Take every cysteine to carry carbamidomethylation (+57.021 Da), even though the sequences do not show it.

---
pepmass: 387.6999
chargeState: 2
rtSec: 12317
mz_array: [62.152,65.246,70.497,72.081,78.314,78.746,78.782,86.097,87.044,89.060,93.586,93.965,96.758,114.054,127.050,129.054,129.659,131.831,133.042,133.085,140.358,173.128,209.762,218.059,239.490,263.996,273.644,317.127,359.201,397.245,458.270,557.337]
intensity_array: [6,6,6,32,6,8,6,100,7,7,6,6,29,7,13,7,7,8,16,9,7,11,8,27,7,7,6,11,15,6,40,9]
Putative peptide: CGVVSPR [95%]
Modified residues: only the fixed ones | Molecular formula: C31H55N11O10S | Precursor error: -0.2 ppm | Intensity explained: 33% | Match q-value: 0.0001 | Neutral mass: 773.385 Da | Stretches of unproven order: C1-G2, S5-R7
Peaks accounted for: 359.201 -> y3 | 458.270 -> y4 | 557.337 -> y5 | 218.059 -> b2 | 317.127 -> b3 | 133.042 -> a1 | 72.081 -> imm(V)

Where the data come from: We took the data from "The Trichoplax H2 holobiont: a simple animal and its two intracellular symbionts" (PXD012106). The origin of the sample is Trichoplax sp. H2. The sample: material: whole animals. Digestion was done with trypsin. Instrument: Q Exactive (fragmentation by HCD).